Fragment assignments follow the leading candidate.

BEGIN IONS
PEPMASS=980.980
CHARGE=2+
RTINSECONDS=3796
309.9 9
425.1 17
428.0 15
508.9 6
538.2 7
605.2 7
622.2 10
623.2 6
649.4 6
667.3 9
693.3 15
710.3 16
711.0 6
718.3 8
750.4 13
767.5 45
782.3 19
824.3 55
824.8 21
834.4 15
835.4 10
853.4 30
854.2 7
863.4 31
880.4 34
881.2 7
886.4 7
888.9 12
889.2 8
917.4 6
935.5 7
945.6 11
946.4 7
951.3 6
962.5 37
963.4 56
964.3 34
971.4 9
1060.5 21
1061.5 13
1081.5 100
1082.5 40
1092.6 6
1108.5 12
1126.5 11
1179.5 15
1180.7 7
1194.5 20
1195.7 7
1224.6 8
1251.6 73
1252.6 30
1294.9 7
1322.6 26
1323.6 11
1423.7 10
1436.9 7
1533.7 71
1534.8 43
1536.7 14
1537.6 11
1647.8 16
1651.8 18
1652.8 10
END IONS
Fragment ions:
y3+: 425.1
y4+: 538.2
b6-NH3+: 622.2
y5-H2O+: 649.4
y5+: 667.3
b7-NH3+: 693.3
b7+: 710.3
b8-NH3+: 750.4
y14++ or b8+: 767.5
y6+: 782.3
y15++: 824.3
y7+: 853.4
y7+ 13C: 854.2
b9-NH3+: 863.4
b9+: 880.4
y16++: 888.9
y17++: 945.6
b10-NH3+: 962.5
y9+: 1081.5
y9+ 13C: 1082.5
b11+: 1108.5
b12+: 1179.5
b12+ 13C: 1180.7
y10+: 1194.5
y10+ 13C: 1195.7
y11+: 1251.6
y11+ 13C: 1252.6
y12+: 1322.6
y12+ 13C: 1323.6
b14+: 1423.7
y13+: 1436.9
y14+: 1533.7
y14+ 13C: 1534.8
b15+: 1536.7
b15+ 13C: 1537.6
y15+: 1647.8
b16+: 1651.8
b16+ 13C: 1652.8
Top hit: ALENPNAGIVEADEIDYK (very strong, 99%)
Modifications: none
Formula: C85H133N21O32
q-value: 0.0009
Precursor neutral mass: 1959.945 Da
Cleavage: one end was not made by the enzyme

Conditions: Biological source: Rhizobium cf. leguminosarum. Sample conditions: material: whole cell lysate; treatment: sulfoquinovose. The proteins underwent trypsin digestion. Fragmentation was carried out by CID, with LTQ Orbitrap Elite as the instrument. Fragment tolerance: 0.5 m/z.